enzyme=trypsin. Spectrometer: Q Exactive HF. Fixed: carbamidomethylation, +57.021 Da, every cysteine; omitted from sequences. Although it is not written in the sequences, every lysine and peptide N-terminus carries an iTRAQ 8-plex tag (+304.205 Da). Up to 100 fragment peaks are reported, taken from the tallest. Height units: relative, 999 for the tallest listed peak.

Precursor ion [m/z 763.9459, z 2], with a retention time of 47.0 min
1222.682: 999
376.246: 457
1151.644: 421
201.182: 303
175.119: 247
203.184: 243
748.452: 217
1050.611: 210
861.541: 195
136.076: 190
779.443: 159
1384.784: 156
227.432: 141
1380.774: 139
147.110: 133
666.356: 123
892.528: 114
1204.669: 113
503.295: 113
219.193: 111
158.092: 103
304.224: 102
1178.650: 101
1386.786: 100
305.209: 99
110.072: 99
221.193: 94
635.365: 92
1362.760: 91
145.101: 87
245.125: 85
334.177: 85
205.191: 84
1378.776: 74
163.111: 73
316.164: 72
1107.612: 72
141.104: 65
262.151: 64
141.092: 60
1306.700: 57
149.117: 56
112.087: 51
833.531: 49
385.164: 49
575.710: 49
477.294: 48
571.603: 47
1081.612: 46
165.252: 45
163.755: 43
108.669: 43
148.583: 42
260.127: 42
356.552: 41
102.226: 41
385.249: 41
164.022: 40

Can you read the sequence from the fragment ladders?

Precursor neutral mass is 1525.877 Da (m/z 763.9459, charge state 2+).

For the y series, read from the C-terminus and start from water plus a proton (19.018):
y1 175.119: +156.101 = R
y2 262.151: +87.032 = S
y ion 503.295: +241.144 = perhaps L/I + Q (order unknown)
y ion 666.356: +163.061 = Y
y ion 779.443: +113.087 = L/I
y ion 892.528: +113.085 = L/I
y ion 1050.611: +158.083 = perhaps A + S, or G + T (order unknown)
y ion 1151.644: +101.033 = T
Gap from the last y ion to MH+: 375.24 = A with the terminal +304.21

The b series is read from the N-terminus and starts from a proton (1.007):
b1 376.246: +375.239 = A with the terminal +304.21
b2 477.294: +101.048 = T
b4 635.365: +158.071 = perhaps A + S, or G + T (order unknown)
b5 748.452: +113.087 = L/I
b6 861.541: +113.089 = L/I
b8 1081.612: +220.071 = perhaps G + Y (order unknown)

The complement of y 503.295 lies 57.02 from b 1081.612: G
The complement of y 262.151 lies 184.13 from b 1081.612: perhaps A + L/I (order unknown)

That gives AT<gap 158.071>LLYG<gap 184.13>SR; these steps do not settle the rest. L = Leu or Ile.

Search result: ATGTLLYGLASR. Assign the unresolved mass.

158.071 Da is GT, whose residues add up to 158.069.
184.13 Da is LA, whose residues add up to 184.121.
Whole peptide: calculated 1525.877 Da, measured 1525.877.

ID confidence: 99%
Annotation:
y1	175.119
y2	262.151
y5	503.295
y6	666.356
y7	779.443
y8	892.528
y10	1050.611
y11	1151.644
b1	376.246
b2	477.294
b4	635.365
b5	748.452
b6	861.541
b8	1081.612
y1-17	158.092
y2-17	245.125
y3-17	316.164
int. LYG	334.177
imm. R-17	112.087
imm. Y	136.076